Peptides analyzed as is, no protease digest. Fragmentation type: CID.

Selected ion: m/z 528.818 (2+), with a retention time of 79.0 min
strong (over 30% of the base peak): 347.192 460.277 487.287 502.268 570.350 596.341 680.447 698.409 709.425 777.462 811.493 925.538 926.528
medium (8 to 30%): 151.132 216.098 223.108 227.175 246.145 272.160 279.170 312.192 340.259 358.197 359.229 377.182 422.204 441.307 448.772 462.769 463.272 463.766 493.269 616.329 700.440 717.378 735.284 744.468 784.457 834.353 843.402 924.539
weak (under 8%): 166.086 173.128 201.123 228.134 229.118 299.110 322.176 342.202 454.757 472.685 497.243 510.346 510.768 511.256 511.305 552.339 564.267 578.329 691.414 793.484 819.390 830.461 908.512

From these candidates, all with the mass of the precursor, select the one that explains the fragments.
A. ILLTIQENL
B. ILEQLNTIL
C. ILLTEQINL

Final answer: C, ILLTEQINL.

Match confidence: near certain, 99%
Fragment ions: 227.175 b2, 228.134 y2-H2O, 229.118 y2-NH3, 246.145 y2, 340.259 b3, 342.202 y3-NH3, 359.229 y3, 441.307 b4, 487.287 y4, 552.339 b5-H2O, 570.350 b5, 616.329 y5, 698.409 b6, 717.378 y6, 793.484 b7-H2O, 811.493 b7, 830.461 y7, 908.512 b8-NH3, 925.538 b8, 926.528 y8-NH3
Likely co-fragmented peptide: SLAPNIISQL [z=2] - 201.123 b2, 272.160 b3, 347.192 y3, 460.277 y4, 596.341 b6, 709.425 b7, 784.457 y7